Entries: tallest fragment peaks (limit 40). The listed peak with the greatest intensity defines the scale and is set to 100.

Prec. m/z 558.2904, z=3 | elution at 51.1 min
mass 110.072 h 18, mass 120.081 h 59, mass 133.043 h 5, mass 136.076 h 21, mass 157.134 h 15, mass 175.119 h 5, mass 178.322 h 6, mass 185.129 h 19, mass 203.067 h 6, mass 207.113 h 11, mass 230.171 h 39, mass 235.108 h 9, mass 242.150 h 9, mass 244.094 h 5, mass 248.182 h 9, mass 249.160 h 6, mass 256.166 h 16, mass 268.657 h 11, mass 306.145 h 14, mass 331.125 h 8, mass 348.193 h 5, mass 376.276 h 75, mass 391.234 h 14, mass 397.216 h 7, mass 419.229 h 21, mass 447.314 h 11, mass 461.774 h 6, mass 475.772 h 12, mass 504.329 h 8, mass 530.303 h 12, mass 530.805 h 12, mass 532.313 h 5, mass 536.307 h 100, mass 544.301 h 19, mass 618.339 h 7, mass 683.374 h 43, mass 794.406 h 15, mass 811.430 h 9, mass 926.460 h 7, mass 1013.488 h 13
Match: IAAYLQSDQFC(+57.02)K(+229.16), probability 99%
PTMs: carbamidomethylation on C11 and a TMT 6/10/11-plex tag on K12; Precursor mass error: +0.0 ppm; Explained intensity: 80%; Cleavages seen: 10 of 11; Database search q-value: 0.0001; Protein match: Glutathione S-transferase Mu 3 (GSTM3, P21266); Organism: Homo sapiens; Order taken from the database: I1-A2
Peak identities: 536.307 [y2] | 376.276 [y1] | 120.081 [imm F] | 683.374 [y3] | 230.171 [whole tag] | 136.076 [imm Y] | 419.229 [b4] | 185.129 [b2] | 256.166 [b3] | 157.134 [a2] | 794.406 [y4-NH3] | 306.145 [AAY internal] | 391.234 [a4] | 1013.488 [y6] | 268.657 [y2(2+)] | 207.113 [AY-CO internal] | 811.430 [y4] | 242.150 [LQ internal] | 235.108 [AY internal] | 331.125 [QSD internal] | 926.460 [y5] | 203.067 [SD internal] | 532.313 [b5] | 133.043 [imm C(cam)] | 348.193 [AYL internal] | 244.094 [DQ internal]

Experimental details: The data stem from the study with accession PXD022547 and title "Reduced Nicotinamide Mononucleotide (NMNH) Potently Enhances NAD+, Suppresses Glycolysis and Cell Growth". organism=Homo sapiens. enzyme=trypsin. MS/MS on Orbitrap Fusion Lumos, fragmentation by HCD.